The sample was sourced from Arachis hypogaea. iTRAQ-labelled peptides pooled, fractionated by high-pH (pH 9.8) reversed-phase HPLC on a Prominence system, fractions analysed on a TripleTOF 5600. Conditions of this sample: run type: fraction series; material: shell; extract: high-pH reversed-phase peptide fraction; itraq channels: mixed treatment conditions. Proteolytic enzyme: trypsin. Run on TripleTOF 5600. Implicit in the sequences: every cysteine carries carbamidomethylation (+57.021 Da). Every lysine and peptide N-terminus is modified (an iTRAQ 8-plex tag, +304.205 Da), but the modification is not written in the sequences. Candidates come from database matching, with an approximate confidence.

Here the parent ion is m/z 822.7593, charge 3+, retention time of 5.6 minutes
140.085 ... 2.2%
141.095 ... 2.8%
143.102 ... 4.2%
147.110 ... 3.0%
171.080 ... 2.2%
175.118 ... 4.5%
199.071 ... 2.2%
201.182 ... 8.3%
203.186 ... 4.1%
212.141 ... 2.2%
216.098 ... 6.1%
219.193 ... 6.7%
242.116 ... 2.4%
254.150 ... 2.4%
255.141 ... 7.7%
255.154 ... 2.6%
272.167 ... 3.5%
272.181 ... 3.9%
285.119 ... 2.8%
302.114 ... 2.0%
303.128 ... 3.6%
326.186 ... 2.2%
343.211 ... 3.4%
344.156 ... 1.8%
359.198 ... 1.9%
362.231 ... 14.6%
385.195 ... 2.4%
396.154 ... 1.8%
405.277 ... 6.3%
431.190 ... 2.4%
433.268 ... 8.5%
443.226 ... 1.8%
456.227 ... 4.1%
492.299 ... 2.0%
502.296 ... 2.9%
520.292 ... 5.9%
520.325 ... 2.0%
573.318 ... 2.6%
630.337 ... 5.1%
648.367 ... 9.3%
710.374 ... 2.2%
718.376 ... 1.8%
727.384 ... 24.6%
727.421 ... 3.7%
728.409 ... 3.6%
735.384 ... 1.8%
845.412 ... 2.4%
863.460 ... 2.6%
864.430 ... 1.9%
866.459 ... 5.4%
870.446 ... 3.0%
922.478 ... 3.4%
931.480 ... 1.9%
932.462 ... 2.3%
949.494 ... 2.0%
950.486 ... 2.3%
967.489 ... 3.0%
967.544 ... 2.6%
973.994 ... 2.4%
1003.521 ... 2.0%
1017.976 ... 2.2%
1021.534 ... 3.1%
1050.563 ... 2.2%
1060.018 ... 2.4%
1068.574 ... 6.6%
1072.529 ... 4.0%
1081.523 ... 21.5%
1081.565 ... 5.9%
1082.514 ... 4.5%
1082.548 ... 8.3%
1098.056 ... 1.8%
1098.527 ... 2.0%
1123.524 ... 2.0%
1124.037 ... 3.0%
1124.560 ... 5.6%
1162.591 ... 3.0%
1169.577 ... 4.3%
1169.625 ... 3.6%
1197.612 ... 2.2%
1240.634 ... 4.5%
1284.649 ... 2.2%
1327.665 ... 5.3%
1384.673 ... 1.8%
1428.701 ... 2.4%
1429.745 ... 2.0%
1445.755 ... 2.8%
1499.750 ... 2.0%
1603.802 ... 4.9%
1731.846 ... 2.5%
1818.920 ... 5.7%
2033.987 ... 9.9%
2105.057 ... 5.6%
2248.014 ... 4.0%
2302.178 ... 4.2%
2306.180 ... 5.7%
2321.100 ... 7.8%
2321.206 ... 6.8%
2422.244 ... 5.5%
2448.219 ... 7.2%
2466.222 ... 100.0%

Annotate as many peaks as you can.
y1 +R 175.118, y2 +P 272.167, y3 +A 343.211, y5 +VM 573.318, y6 +G 630.337, y7 +P 727.384, y14 1445.755, y16 +SA 1603.802, y17^2+ +Q 866.459, y18 +S 1818.920, y19^2+ +Q 973.994, y20 +S 2033.987, y21 +A 2105.057, b1 +G 362.231, b2 +A 433.268, b4 +SQ 648.367, b5 +S 735.384, b6 +Q 863.460, b7 +S 950.486, b8 +A 1021.534, b15^2+ 870.446, b20^2+ 1098.056, y2-NH3 255.141, y3-NH3 326.186, y7-NH3 710.374, y10-NH3 1068.574, y11-NH3 1169.625, y12-NH3 1240.634, y13-NH3 1327.665, y14-NH3 1428.701, y15-NH3 1499.750, b3-H2O 502.296, b5-NH3 718.376, b7-H2O 932.462, b8-H2O 1003.521, a2 405.277, a3 492.299, int(PGV) 254.150, int(SQS-H2O) 285.119, int(SQS) 303.128, int(QSQ) 344.156, int(SQSQ) 431.190, int(PGVMA) 456.227

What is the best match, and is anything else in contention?
GASQSQSATSATTTRPGVMAPR (secure)

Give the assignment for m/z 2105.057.
That's y21 at m/z 2105.057, in other words the last 21 residues (ASQSQSATSATTTRPGVMAPR), charge 1+.

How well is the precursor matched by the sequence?
The error is -1.6 ppm relative to the theoretical m/z of 822.7606.